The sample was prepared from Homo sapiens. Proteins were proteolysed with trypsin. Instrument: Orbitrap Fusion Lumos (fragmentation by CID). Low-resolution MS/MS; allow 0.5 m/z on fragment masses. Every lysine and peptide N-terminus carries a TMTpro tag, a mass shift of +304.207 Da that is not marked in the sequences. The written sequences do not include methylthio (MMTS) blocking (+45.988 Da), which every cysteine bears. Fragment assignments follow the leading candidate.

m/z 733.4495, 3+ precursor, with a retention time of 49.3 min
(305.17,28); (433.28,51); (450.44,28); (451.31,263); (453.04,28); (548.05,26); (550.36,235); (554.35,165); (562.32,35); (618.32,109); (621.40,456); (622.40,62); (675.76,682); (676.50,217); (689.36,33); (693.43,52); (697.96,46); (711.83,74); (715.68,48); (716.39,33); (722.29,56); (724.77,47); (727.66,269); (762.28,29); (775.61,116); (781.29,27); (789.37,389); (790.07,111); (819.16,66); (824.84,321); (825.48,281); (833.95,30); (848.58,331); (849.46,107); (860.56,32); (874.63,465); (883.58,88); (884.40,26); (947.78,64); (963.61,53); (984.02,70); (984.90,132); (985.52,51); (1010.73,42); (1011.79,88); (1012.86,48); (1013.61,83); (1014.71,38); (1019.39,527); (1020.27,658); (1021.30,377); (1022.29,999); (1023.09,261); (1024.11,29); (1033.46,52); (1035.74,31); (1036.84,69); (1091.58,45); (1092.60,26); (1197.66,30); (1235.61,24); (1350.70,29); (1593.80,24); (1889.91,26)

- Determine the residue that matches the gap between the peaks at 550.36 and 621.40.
  Gap: 71.04 | Match: alanine (A) | Residue mass: 71.04

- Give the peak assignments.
  451.31 = y1 +K; 550.36 = y2 +V; 621.40 = y3 +A; 848.58 = y5 +NI; 963.61 = y6 +D; 1091.58 = y7 +Q; 819.16 = y9++ +LK; 883.58 = y10++ +E; 562.32 = b2 +QE; 554.35 = b4++ +LK; 1235.61 = b5 +Q; 618.32 = b5++; 1350.70 = b6 +D; 675.76 = b6++; 789.37 = b8++ +NI; 824.84 = b9++ +A; 874.63 = b10++ +V; 727.66 = precursor-H2O+++; 622.40 = y3 isotope; 849.46 = y5 isotope; 1092.60 = y7 isotope

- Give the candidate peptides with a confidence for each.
  QELKQDNIAVK (confident)

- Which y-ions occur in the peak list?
  y1, y2, y3, y5, y6, y7, y9 and y10.

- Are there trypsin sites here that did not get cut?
  Count: 1. Location: after K4.